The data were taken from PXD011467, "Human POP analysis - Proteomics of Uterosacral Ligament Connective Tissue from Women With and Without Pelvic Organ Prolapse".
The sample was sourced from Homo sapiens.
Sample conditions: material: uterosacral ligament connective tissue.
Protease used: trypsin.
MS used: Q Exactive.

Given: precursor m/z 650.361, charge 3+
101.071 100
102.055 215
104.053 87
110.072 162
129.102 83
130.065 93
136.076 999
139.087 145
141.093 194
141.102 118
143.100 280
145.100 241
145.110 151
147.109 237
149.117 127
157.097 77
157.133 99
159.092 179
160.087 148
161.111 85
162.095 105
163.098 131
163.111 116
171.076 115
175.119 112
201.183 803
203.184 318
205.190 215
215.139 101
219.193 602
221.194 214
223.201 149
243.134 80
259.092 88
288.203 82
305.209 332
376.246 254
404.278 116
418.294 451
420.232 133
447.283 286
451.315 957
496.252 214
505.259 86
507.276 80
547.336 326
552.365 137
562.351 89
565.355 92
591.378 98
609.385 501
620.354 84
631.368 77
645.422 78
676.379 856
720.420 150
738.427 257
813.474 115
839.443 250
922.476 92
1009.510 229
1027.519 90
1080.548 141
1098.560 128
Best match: [+304.2054]-LEQ[+0.9840]YTSAIEGTK[+304.2054]
Match probability: 99%
Formula: C72[13C]14H141N19[15N]2O29
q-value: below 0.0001
Source protein: Caldesmon (CALD1, Q05682)
Protein positions: 679-690
Species: Homo sapiens
Measured neutral mass: 1948.061 Da
Residues the ladder does not order: T5-S6
Labelled peaks: 451.315 (y1) | 552.365 (y2) | 609.385 (y3) | 738.427 (y4) | 418.294 (b1) | 547.336 (b2) | 676.379 (b3) | 839.443 (b4) | 1027.519 (b6) | 1098.560 (b7) | 591.378 (y3-18) | 720.420 (y4-18) | 922.476 (b5-18) | 1009.510 (b6-18) | 1080.548 (b7-18) | 215.139 (int(IE-28)) | 243.134 (int(IE)) | 259.092 (int(EQ[+0.9840])) | 102.055 (imm E) | 136.076 (imm Y) | 305.209 (cleaved tag)